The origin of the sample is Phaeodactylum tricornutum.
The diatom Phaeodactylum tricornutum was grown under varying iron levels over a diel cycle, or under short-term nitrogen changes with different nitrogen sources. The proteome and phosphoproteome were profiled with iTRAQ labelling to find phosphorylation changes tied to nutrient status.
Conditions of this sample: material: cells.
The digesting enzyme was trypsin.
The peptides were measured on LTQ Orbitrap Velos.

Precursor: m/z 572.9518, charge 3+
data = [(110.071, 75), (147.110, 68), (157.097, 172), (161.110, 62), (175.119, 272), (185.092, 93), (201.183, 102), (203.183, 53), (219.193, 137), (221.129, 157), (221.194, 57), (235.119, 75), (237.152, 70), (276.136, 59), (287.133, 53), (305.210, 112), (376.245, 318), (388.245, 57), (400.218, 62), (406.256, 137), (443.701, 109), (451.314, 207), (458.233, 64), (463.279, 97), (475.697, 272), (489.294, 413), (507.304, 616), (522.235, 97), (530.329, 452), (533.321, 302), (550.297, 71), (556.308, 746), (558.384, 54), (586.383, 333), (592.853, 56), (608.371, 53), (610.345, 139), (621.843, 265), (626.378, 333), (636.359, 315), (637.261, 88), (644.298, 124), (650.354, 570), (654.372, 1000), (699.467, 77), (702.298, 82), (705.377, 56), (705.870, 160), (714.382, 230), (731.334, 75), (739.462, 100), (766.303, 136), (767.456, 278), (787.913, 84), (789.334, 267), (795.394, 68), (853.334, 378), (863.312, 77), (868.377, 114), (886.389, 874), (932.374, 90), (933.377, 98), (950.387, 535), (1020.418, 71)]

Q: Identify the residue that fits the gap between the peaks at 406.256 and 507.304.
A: A residue mass of 101.048, that of threonine (T), matches the observed gap of 101.048.

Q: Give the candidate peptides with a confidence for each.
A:
1) (+304.21)-TTFLPSEDEM(+15.99)AR (0.99)

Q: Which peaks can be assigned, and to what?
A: 175.119: y(1), 305.210: cleaved tag, 406.256: b(1), 443.701: y(8)-CH4SO++, 458.233: y(4)-CH4SO, 475.697: y(8)++, 489.294: b(2)-H2O, 507.304: b(2), 522.235: y(4), 626.378: a(3), 636.359: b(3)-H2O, 637.261: y(5), 654.372: b(3), 739.462: a(4), 766.303: y(6), 767.456: b(4), 789.334: y(7)-CH4SO, 853.334: y(7), 886.389: y(8)-CH4SO, 932.374: y(8)-H2O, 933.377: y(8)-H2O iso1, 950.387: y(8)

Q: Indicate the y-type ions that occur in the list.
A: y1, y4, y5, y6, y7 and y8.

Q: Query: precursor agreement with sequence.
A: The m/z calculates to 572.9520, so the error is -0.4 ppm.

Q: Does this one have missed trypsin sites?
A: None.